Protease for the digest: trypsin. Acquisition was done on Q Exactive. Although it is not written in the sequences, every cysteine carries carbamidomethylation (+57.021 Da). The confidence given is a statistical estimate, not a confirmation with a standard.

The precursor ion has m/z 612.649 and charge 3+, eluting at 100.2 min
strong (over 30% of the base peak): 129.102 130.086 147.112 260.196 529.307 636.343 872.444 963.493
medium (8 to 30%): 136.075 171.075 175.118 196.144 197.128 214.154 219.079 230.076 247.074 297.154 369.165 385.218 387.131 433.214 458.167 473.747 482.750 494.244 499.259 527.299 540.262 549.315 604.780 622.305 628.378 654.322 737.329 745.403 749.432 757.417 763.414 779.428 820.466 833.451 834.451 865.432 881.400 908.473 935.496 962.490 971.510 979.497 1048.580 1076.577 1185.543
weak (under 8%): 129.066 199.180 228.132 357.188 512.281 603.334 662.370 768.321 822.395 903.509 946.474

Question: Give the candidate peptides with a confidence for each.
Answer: RAEHQDKVDEVPGLSR - confident, 99%

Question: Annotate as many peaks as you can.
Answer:
529.307 → y5
872.444 → y8
971.510 → y9
433.214 → b7 2+
737.329 → b6
757.417 → y7
482.750 → b8 2+
494.244 → b4
175.118 → y1
473.747 → b8-H2O 2+
369.165 → b6 2+
628.378 → y6
540.262 → b9 2+
604.780 → b10 2+
654.322 → b11 2+
865.432 → b7
622.305 → b5
512.281 → y5-NH3
357.188 → b3
946.474 → b8-H2O

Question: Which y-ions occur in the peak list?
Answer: y1, y5, y6, y7, y8 and y9.